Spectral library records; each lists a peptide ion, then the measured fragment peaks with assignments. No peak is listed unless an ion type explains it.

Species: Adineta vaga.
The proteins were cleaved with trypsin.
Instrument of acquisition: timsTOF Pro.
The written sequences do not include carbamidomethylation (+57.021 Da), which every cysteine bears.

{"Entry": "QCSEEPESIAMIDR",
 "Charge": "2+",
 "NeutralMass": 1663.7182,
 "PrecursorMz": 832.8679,
 "mz_values": [272.069, 289.097, 290.149, 346.125, 358.121, 359.105, 376.126, 403.233, 488.146, 498.258, 505.170, 516.263, 534.270, 605.309, 616.205, 617.191, 634.218, 718.390, 805.426, 823.862, 843.283, 1031.520, 1160.557, 1376.625],
 "intensity_values": [156, 215, 77, 135, 70, 64, 91, 108, 195, 65, 155, 328, 106, 439, 130, 270, 405, 200, 237, 1000, 67, 955, 191, 77],
 "assignment": ["b2-NH3+", "b2+", "y2+", "int(SEE)", "b3-H2O+", "b3-NH3+", "b3+", "y3+", "b4-NH3+", "int(PESIA)", "b4+", "y9++", "y4+", "y5+", "b5-H2O+", "b5-NH3+", "b5+", "y6+", "y7+", "parent-H2O++", "b7-NH3+", "y9+", "y10+", "y12+"]}
Confidence in the match: 0.99

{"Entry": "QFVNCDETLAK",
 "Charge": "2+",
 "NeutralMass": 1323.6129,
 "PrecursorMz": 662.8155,
 "mz_values": [248.139, 276.135, 331.238, 357.194, 358.177, 375.202, 432.282, 506.154, 543.317, 561.325, 653.810, 676.355, 746.295, 836.383, 875.332, 933.401, 950.425, 976.389, 1049.492, 1196.567],
 "intensity_values": [187, 203, 63, 68, 97, 87, 131, 62, 97, 137, 1000, 377, 141, 541, 108, 276, 812, 125, 339, 65],
 "assignment": ["a2+", "b2+", "y3+", "b3-H2O+", "b3-NH3+", "b3+", "y4+", "int(CDET)", "y5-H2O+", "y5+", "parent-H2O++", "y6+", "b6-H2O+", "y7+", "b7-H2O+", "y8-NH3+", "y8+", "b8-H2O+", "y9+", "y10+"]}
Confidence in the match: 0.99

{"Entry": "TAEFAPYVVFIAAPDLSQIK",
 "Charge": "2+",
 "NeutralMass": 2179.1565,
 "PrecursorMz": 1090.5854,
 "mz_values": [302.135, 348.158, 360.190, 419.196, 421.209, 431.191, 449.203, 459.262, 475.290, 492.246, 502.231, 520.243, 588.371, 606.331, 617.294, 719.411, 762.344, 780.359, 800.451, 830.972, 851.430, 866.487, 871.490, 879.425, 942.526, 978.499, 1055.612, 1202.672, 1238.651, 1301.746, 1302.757],
 "intensity_values": [179, 56, 282, 56, 111, 122, 244, 288, 124, 411, 446, 792, 214, 395, 208, 124, 64, 160, 948, 345, 123, 115, 886, 361, 1000, 400, 392, 461, 67, 300, 332],
 "assignment": ["b3+", "int(AEF)", "int(PYV)", "int(AEFA)", "a4+", "b4-H2O+", "b4+", "int(PYVV)", "y4+", "a5+", "b5-H2O+", "b5+", "y5+", "int(PYVVF)", "b6+", "int(PYVVFI)", "b7-H2O+", "b7+", "y7+", "y15++", "a8+", "y16++", "y8+", "b8+", "y9+", "b9+", "y10+", "y11+", "b11+", "y12+", "y12+ iso1"]}
Confidence in the match: 0.99

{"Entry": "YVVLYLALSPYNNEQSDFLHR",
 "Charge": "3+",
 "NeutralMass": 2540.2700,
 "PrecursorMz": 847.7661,
 "mz_values": [235.148, 263.139, 277.153, 348.193, 362.210, 447.299, 461.279, 475.292, 610.361, 638.358, 687.359, 703.303, 711.815, 733.433, 751.438, 760.347, 774.387, 795.352, 803.866, 822.471, 860.406, 895.924, 902.448, 952.469, 1033.997, 1090.542, 1091.042, 1140.079, 1259.576],
 "intensity_values": [88, 488, 148, 103, 522, 180, 170, 521, 111, 467, 122, 89, 120, 316, 149, 1000, 329, 183, 653, 166, 371, 665, 159, 531, 395, 175, 420, 249, 127],
 "assignment": ["a2+", "b2+", "int(LY)", "int(YLA)", "b3+", "a4+", "int(LYLA)", "b4+", "a5+", "b5+", "y5+", "y11-NH3++", "y11++", "b6-H2O+", "b6+", "y12++", "y6+", "y13-NH3++", "y13++", "b7+", "y14++", "y15++", "y7+", "y16++", "y17++", "y18++", "y18++ iso1", "y19++", "y10+"]}
Confidence in the match: 0.99

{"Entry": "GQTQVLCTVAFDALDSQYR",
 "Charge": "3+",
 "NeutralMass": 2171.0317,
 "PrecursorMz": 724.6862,
 "mz_values": [514.260, 553.274, 668.301, 781.382, 787.387, 852.421, 870.414, 871.399, 888.422, 967.446, 969.471, 1058.529, 1114.520, 1185.555, 1186.555],
 "intensity_values": [275, 508, 1000, 672, 106, 485, 180, 107, 147, 726, 156, 146, 367, 264, 283],
 "assignment": ["b5+", "y4+", "y5+", "y6+", "b7+", "y7+", "b8-H2O+", "b8-NH3+", "b8+", "y8+", "b9-H2O+", "b10+", "y9+", "y10+", "y10+ iso1"]}
Confidence in the match: 0.99